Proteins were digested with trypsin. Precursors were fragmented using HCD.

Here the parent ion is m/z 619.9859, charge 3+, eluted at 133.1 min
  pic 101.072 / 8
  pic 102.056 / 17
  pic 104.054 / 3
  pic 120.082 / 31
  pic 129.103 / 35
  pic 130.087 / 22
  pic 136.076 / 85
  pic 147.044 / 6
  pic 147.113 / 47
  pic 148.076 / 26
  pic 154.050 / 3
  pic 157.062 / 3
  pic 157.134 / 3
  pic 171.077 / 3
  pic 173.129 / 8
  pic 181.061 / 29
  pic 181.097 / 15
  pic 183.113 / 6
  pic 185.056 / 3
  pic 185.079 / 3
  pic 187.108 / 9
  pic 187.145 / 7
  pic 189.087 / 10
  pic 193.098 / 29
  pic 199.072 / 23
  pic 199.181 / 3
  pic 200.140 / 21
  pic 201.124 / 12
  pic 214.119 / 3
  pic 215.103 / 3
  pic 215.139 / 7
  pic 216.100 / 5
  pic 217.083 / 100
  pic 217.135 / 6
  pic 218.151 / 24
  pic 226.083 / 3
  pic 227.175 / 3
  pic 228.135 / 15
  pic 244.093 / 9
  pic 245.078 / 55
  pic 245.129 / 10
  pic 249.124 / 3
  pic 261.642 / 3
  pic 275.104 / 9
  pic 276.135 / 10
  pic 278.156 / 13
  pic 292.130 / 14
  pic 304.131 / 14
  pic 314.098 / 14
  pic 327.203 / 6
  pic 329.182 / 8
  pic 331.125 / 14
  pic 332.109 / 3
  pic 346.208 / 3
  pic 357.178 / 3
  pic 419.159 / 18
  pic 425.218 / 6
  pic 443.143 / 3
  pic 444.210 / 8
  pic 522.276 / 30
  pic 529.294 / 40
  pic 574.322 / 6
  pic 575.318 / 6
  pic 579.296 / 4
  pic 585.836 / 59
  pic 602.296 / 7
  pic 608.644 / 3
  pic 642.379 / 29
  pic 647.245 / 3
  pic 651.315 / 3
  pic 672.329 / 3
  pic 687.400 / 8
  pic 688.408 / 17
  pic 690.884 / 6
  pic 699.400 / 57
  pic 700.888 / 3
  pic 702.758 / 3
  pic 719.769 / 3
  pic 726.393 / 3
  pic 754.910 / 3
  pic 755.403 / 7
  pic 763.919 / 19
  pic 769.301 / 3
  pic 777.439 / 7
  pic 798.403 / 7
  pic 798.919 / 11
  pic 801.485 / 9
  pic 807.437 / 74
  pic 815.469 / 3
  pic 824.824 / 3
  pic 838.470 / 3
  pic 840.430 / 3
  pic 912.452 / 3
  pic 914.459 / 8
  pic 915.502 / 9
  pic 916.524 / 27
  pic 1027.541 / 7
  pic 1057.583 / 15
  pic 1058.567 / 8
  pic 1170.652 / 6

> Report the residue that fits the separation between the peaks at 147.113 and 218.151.
That is a gap of 71.038, so it matches alanine (A) (residue mass 71.037).

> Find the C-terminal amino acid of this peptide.
Lysine (K).

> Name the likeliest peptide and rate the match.
DESENLLNQARELQAK (near certain, 99%)

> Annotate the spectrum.
217.08 [a2] | 807.44 [y14++] | 585.84 [y10++] | 699.40 [y12++] | 245.08 [b2] | 147.11 [y1] | 529.29 [y9++] | 129.10 [y1-H2O] | 642.38 [y11++] | 218.15 [y2] | 130.09 [y1-NH3] | 200.14 [y2-H2O] | 763.92 [y13++] | 102.06 [Imm-E] | 1057.58 [y9] | 228.14 [internal NL] | 331.13 [internal SEN] | 314.10 [b3-H2O] | 201.12 [y2-NH3] | 798.92 [y14-NH3++] | 244.09 [internal EN] | 101.07 [Imm-Q] | 444.21 [internal SENL] | 329.18 [y3-NH3] | 755.40 [y13-NH3++] | 690.88 [y12-NH3++] | 216.10 [internal EN-CO] | 332.11 [b3] | 199.18 [internal LL-CO] | 443.14 [b4-H2O] | 357.18 [internal ENL] | 226.08 [internal EN-H2O] | 754.91 [y13-H2O++] | 227.18 [internal LL] | 346.21 [y3]

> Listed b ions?
b2 and b3.

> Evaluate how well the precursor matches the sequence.
A theoretical m/z of 619.9815 puts the error at +7.0 ppm.

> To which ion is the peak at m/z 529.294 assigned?
What appears at m/z 529.294 is y9++, namely the last 9 residues (NQARELQAK), charge 2+.